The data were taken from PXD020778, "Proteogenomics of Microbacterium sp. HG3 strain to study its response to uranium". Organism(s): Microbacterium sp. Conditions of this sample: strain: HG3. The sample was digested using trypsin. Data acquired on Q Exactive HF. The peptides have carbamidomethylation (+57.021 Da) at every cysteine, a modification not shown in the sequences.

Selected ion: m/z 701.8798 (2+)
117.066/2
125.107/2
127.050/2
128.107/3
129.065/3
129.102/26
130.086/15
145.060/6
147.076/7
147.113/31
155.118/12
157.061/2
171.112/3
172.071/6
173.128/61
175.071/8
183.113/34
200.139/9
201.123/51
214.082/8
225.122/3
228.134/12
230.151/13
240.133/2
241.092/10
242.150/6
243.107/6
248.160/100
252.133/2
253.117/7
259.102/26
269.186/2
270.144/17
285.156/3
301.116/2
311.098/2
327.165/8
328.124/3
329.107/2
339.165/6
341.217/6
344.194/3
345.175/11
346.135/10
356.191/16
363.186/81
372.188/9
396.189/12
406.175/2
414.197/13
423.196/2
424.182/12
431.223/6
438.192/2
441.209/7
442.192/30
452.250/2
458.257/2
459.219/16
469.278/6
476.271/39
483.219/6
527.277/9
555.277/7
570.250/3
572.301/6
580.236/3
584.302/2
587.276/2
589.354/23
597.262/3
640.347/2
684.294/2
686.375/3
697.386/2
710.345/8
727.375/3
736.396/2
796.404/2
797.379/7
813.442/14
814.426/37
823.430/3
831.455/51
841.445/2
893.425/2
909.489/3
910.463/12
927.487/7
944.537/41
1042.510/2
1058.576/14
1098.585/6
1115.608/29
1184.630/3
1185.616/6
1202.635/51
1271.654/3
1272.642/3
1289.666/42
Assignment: ISSGNLQNLIDTK
Reliability: very strong, 99%
Mods: none
Precursor mass error: -0.9 ppm
Cleavages seen: 11 of 12
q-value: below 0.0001
Residues whose order the peaks leave open: Q7-N8
What each peak is: int. SG-28 = 117.07 | int. SG-18 = 127.05 | y1-18 = 129.10 | y1-17 = 130.09 | int. SG = 145.06 | int. SS-28 = 147.08 | y1 = 147.11 | int. SS-18 = 157.06 | int. GN = 172.07 | a2 = 173.13 | int. SS = 175.07 | b2-18 = 183.11 | int. NL-28 = 200.14 | b2 = 201.12 | int. NL = 228.13 | y2-18 = 230.15 | int. SGN-18 = 241.09 | int. LQ = 242.15 | int. QN = 243.11 | y2 = 248.16 | int. SGN = 259.10 | b3-18 = 270.14 | int. GNL = 285.16 | b4-18 = 327.17 | int. NLI = 341.22 | b4 = 345.18 | int. SSGN = 346.14 | int. NLQ = 356.19 | y3 = 363.19 | int. SGNL = 372.19 | a5 = 431.22 | b5-18 = 441.21 | b5-17 = 442.19 | y4-18 = 458.26 | b5 = 459.22 | int. LQNL = 469.28 | y4 = 476.27 | b6-17 = 555.28 | b6 = 572.30 | y5 = 589.35 | y6-17 = 686.38 | b8-17 = 797.38 | y7-18 = 813.44 | y7-17 = 814.43 | y7 = 831.46 | b9-17 = 910.46 | b9 = 927.49 | y8 = 944.54 | y9 = 1058.58 | y10-17 = 1098.59 | y10 = 1115.61 | y11-18 = 1184.63 | y11-17 = 1185.62 | y11 = 1202.64 | y12-18 = 1271.65 | y12-17 = 1272.64 | y12 = 1289.67